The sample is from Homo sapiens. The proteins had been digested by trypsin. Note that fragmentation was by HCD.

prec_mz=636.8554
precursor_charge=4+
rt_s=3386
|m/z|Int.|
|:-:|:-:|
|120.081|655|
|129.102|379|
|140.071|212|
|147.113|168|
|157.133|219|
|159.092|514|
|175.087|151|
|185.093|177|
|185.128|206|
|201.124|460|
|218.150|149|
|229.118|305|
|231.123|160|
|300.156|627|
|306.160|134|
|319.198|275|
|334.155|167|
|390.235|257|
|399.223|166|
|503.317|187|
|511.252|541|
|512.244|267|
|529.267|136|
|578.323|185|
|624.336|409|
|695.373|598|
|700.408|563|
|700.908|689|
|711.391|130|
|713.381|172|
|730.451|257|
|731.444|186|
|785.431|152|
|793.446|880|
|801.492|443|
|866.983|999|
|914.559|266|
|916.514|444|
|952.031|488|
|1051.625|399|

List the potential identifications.
1. QTALDIAVFWGYKHIANLLATAK - 99%

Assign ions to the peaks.
y1 = 147.113; y2 = 218.150; y3 = 319.198; y4 = 390.235; y5 = 503.317; y7 = 730.451; y8 = 801.492; y9 = 914.559; y10 = 1051.625; y13(2+) = 700.408; y14(2+) = 793.446; y15(2+) = 866.983; y15(3+) = 578.323; y16(2+) = 916.514; y17(2+) = 952.031; b5 = 529.267; b7 = 713.381; y1-18 = 129.102; y2-17 = 201.124; b5-18 = 511.252; b6-18 = 624.336; b7-18 = 695.373; internal AL-28 = 157.133; internal AL = 185.128; internal LD = 229.118; internal ALD = 300.156; internal FW-28 = 306.160; internal FW = 334.155; internal DIAV = 399.223; imm. F = 120.081; imm. W = 159.092; y13(2+) iso1 = 700.908

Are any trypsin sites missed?
1, namely after K13.